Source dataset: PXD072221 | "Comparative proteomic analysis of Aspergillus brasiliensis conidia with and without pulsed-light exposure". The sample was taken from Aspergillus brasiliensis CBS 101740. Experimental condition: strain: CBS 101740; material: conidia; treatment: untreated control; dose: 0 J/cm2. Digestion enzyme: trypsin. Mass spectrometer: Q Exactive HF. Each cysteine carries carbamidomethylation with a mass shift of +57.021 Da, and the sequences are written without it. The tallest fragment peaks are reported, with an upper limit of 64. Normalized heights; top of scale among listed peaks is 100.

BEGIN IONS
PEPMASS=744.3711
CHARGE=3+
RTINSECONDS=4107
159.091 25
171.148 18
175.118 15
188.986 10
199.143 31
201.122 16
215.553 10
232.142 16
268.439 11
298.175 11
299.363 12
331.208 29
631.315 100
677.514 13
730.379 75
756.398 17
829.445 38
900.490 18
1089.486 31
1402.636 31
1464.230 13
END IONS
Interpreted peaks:
159.091  immonium W
171.148  int. VV-CO
175.118  y1
199.143  int. VV
201.122  int. SL
232.142  y2
331.208  y3
631.315  y6
730.379  y7
829.445  y8
900.490  y9
1089.486  b9
1402.636  b12
Candidate sequences: {"KDSLWQSEDLEAVVGQDVGR": "90%"}
Theoretical neutral mass: 2230.0866 Da | Matched intensity: 82% | Cleavages seen: 8 of 19 | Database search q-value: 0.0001 | Protein match: Fatty acid synthase subunit beta (ASPBRDRAFT_194025, A0A1L9UV02) | Position in protein: 1044-1063 | Observed mass: 2230.091 Da | Stretches of unproven order: K1-D9, L10-E11, G15-D17